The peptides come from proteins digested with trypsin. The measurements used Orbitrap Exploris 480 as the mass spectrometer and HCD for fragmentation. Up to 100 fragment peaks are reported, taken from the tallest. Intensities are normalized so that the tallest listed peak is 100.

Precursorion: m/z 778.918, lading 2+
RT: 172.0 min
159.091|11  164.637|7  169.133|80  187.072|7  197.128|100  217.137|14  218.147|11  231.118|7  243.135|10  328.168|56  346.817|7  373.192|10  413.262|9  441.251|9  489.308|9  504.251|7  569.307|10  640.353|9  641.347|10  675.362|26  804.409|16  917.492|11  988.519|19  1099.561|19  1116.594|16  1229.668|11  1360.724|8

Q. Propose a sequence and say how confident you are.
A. PVMIQALEGESAIAK (prob. 0.99)

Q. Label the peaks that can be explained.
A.
169.133  a2
187.072  EG internal
197.128  b2
218.147  y2
231.118  VM internal
243.135  LE internal
328.168  b3
373.192  MIQ internal
441.251  b4
489.308  y5
569.307  b5
640.353  b6
675.362  y7
804.409  y8
917.492  y9
988.519  y10
1099.561  y11-NH3
1116.594  y11
1229.668  y12
1360.724  y13

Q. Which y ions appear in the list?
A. y2, y5, y7, y8, y9, y10, y11, y12 and y13.

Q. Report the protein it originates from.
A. Nucleoside diphosphate kinase (ndk, Q1LLI7), residues 71 to 85.

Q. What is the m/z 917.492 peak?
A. The identity of the m/z 917.492 peak is y9: the last 9 residues (LEGESAIAK), charge 1+.

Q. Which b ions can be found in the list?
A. b2, b3, b4, b5 and b6.